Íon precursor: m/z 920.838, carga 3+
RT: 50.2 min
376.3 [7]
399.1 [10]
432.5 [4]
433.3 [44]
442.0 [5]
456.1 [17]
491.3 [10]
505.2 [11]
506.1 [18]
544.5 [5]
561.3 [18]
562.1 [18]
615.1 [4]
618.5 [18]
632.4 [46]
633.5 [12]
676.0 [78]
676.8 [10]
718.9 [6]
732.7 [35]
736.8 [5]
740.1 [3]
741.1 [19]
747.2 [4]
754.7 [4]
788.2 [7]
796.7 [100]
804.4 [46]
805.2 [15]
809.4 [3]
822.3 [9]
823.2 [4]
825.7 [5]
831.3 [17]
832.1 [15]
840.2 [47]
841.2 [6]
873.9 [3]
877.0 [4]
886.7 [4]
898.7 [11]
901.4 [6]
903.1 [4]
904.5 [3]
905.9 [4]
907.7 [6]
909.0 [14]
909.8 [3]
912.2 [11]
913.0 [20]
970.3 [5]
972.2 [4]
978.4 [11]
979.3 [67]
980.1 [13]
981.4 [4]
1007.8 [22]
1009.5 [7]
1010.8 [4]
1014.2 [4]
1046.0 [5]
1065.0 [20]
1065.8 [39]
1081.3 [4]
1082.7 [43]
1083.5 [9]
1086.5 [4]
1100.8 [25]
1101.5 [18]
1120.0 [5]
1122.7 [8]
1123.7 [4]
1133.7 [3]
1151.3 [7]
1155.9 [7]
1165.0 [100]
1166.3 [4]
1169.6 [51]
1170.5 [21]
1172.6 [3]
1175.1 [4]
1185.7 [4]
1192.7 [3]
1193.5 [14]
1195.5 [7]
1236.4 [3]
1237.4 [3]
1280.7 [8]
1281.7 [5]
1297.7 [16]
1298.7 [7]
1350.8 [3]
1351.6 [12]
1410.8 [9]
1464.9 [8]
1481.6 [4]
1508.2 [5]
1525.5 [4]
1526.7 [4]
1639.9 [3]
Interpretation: (tmt)-IYPHGLVLLDLQSYDGDAQGK(tmt) - very high
Mods: a TMT 6/10/11-plex tag on the N-terminus and a TMT 6/10/11-plex tag on K21
Explained intensity: 61%
Protein: Spermine synthase (SMS, P52788)
Organism: Homo sapiens
Order taken from the database: I1-G5, L6-V7, Y14-D15
Annotated peaks: 376.3: y1 | 399.1: b5 2+ | 433.3: y2 | 505.2: b7 2+ | 561.3: y3 | 618.5: b9 2+ | 632.4: y4 | 633.5: y4 isotope | 676.0: b10 2+ | 732.7: b11 2+ | 796.7: b12 2+ | 804.4: y6 | 805.2: y6 isotope | 840.2: b13 2+ | 979.3: b15 2+ | 1007.8: b16 2+ | 1065.0: b17 2+ | 1082.7: y8 | 1083.5: y8 isotope | 1100.8: b18 2+ | 1122.7: b8 | 1123.7: b8 isotope | 1165.0: b19 2+ | 1169.6: y9 | 1170.5: y9 isotope | 1193.5: b20 2+ | 1350.8: b10

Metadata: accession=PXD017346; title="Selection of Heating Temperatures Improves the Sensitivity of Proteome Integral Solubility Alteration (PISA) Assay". Biological source: Homo sapiens. The sample: material: cell line lysate. The digestion used trypsin. Instrument: Orbitrap Fusion, CID. Fragment tolerance: 0.5 m/z.